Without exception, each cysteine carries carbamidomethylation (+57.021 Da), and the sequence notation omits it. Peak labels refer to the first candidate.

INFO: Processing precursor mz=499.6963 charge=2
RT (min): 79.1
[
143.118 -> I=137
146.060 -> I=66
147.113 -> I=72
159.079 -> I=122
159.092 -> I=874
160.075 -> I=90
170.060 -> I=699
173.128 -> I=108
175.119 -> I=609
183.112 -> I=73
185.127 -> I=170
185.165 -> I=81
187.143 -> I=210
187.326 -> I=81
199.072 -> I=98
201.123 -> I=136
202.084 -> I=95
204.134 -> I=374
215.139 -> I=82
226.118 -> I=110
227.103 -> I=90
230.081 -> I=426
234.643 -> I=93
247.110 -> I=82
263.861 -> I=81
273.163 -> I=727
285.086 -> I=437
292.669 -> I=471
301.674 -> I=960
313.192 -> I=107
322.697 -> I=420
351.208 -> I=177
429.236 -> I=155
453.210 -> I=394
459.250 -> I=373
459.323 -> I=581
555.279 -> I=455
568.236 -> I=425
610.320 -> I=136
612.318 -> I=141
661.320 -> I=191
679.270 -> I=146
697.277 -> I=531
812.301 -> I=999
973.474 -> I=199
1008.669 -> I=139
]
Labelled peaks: imm W (159.092); y1 (175.119); y3 (453.210); y4 (568.236); y5-H2O (679.270); y5 (697.277); y6 (812.301)
Proposed peptide: WDQ[+0.9840]DYDR
Conf.: near certain
Alternative assignments: none found
PTMs: deamidation on Q3 | Theoretical neutral mass: 997.3777 Da | Matched intensity: 30% | Taxon: Homo sapiens

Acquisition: Species: Homo sapiens. Experimental condition: strain: U2OS; material: whole cell lysate; method: SILAC (light vs heavy arginine), Q Exactive Top10 DDA. Enzyme: trypsin. How were the ions fragmented? By HCD.